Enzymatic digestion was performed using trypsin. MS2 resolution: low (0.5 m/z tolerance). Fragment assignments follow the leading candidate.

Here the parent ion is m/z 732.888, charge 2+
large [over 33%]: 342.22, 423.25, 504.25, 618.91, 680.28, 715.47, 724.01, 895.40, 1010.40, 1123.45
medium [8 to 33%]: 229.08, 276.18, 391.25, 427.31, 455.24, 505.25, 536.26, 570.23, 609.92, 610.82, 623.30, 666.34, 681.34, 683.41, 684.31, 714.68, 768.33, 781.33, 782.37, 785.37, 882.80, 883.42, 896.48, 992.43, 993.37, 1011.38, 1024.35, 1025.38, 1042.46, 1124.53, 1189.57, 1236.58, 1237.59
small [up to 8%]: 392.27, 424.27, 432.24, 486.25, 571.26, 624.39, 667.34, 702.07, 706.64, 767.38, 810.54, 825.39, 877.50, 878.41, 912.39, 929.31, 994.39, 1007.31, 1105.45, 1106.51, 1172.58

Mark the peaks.
276.18,y2+ +TR
423.25,y3+ +F
536.26,y4+ +L
623.30,y5+ +S
680.28,y6+ +G
781.33,y7+ +T
391.25,y7++
895.40,y8+ +N
1010.40,y9+ +D
1123.45,y10+ +L
1236.58,y11+ +L
618.91,y11++
683.41,y12++ +E
229.08,b2+ +VE
342.22,b3+ +L
455.24,b4+ +L
570.23,b5+ +D
684.31,b6+ +N
785.37,b7+ +T
929.31,b9+ +GS
1042.46,b10+ +L
1189.57,b11+ +F
877.50,y8-H2O+
992.43,y9-H2O+
993.37,y9-NH3+
1105.45,y10-H2O+
609.92,y11-H2O++
666.34,b6-H2O+
767.38,b7-H2O+
768.33,b7-NH3+
825.39,b8-NH3+
912.39,b9-NH3+
1025.38,b10-NH3+
1172.58,b11-NH3+
427.31,a4+
724.01,prec-H2O++
424.27,y3+ M+1
571.26,b5+ M+1
624.39,y5+ M+1
681.34,y6+ M+1
782.37,y7+ M+1
896.48,y8+ M+1
994.39,y9-NH3+ M+1
1011.38,y9+ M+1
1124.53,y10+ M+1
1237.59,y11+ M+1

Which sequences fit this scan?
1) VELLDNTGSLFTR - very strong

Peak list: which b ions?
b2, b3, b4, b5, b6, b7, b9, b10 and b11.

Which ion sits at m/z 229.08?
m/z 229.08: b2+, the first 2 residues (VE), charge 1+.